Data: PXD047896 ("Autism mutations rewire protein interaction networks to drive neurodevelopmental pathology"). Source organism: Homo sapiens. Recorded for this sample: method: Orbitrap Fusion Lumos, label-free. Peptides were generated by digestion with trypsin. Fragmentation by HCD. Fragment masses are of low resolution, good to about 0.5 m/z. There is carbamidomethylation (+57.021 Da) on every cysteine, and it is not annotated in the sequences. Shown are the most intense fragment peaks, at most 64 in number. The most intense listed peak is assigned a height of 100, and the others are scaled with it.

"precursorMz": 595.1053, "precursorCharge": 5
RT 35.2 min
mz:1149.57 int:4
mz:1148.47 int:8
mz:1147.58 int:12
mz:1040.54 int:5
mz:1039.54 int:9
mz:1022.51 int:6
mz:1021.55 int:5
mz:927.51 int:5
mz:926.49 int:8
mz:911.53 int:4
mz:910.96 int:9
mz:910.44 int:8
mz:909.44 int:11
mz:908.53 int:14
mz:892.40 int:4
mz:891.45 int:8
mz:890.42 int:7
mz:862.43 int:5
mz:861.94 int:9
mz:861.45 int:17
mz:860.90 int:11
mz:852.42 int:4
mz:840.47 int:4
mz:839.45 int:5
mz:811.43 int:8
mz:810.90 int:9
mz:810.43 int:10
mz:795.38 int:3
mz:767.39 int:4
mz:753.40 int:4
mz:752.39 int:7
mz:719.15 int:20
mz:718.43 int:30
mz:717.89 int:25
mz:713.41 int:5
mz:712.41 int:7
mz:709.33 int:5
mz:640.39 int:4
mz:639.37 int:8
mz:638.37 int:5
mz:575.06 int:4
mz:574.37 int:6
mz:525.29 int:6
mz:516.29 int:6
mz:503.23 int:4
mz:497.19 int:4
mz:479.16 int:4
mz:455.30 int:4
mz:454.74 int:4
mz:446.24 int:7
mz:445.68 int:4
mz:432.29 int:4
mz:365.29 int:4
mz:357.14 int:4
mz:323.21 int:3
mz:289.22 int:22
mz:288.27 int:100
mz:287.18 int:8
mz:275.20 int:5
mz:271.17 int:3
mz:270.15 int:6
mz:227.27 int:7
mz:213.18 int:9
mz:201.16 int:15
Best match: LGGHCLNSSLLVTGQPCGDRHPVLDLR
Assignment confidence: very high
Formula: C125H207N41O39S2
Monoisotopic mass: 2970.4916 Da
Precursor mass error: -0.5 ppm
Matched intensity: 42%
Cleavages seen: 13 of 26
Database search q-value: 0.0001
Species: Homo sapiens
Order taken from the database: L1-H4, S9-L10, G14-Q15, P16-H21, P22-V23, L24-D25, L26-R27
Peak identities:
mz,ion
288.27,y2
365.29,b4
516.29,y4
525.29,b5
638.37,b6
712.41,y6
717.89,y12++
752.39,b7
753.40,b7 isotope
810.43,y14++
839.45,b8
860.90,y15++
908.53,b9-H2O
910.96,y16++
926.49,b9 or b18++
1021.55,b10-H2O
1022.51,b10-NH3
1039.54,b10
1040.54,b10 isotope